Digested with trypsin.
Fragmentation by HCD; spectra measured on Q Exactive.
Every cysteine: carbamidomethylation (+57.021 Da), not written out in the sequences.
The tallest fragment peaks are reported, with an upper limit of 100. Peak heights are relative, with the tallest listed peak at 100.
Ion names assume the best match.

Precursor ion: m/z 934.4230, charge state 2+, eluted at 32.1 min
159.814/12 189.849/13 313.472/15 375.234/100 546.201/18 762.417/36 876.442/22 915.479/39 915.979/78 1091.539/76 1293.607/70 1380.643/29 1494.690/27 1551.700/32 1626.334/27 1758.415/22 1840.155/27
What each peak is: y3+ (375.23), y8+ (762.42), y9+ (876.44), y12+ (1091.54), y14+ (1293.61), y15+ (1380.64), y16+ (1494.69), y17+ (1551.70), y10-H2O+ (915.48)
First choice: STQGNSSDGTGNGGSSVSLR (90%)
Intensity explained: 67%; Backbone bonds with an ion: 8 of 19; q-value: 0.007; Cleavage: one end was not made by the enzyme